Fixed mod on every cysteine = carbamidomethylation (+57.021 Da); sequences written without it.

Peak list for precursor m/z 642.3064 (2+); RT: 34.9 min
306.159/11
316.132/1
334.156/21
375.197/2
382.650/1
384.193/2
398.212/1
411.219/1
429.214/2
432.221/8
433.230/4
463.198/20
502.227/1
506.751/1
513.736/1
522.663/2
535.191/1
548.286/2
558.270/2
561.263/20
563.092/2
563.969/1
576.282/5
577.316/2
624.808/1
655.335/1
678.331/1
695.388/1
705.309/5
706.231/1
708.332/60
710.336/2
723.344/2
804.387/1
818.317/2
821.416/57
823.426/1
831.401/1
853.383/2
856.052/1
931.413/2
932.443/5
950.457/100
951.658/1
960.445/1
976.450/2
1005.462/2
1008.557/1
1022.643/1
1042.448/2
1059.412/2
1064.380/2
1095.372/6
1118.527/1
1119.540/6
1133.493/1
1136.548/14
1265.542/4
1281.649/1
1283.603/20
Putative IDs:
* FWELFEGEAR [99%]
Calculated mass: 1282.5982 Da
Mass error: +0.0 ppm
Share of listed intensity explained: 82%
Cleavages seen: 7 of 9
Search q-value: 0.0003
Neutral mass: 1282.598 Da
Order not fixed by the main ion series: E8-R10
Explained peaks: 950.46 (y8), 708.33 (y6), 821.42 (y7), 334.16 (b2), 561.26 (y5), 463.20 (b3), 1283.60 (parent), 1136.55 (y9), 306.16 (a2), 432.22 (y4), 576.28 (b4), 932.44 (y8-H2O), 723.34 (b5), 558.27 (b4-H2O), 429.21 (internal WEL), 548.29 (a4), 375.20 (y3), 804.39 (y7-NH3), 1118.53 (y9-H2O), 316.13 (internal WE)

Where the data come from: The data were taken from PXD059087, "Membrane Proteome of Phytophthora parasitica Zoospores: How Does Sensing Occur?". The sample derives from Phytophthora nicotianae. The sample: material: zoospore cell body membrane fraction; time: zoospore stage; medium: V8 liquid medium, then 2% water agar for 7 days, zoospores released in water; extract: membrane-enriched (Mem-PER), SDS-PAGE gel band in-gel tryptic digest. Proteolysis was carried out with trypsin. MS instrument: timsTOF Pro.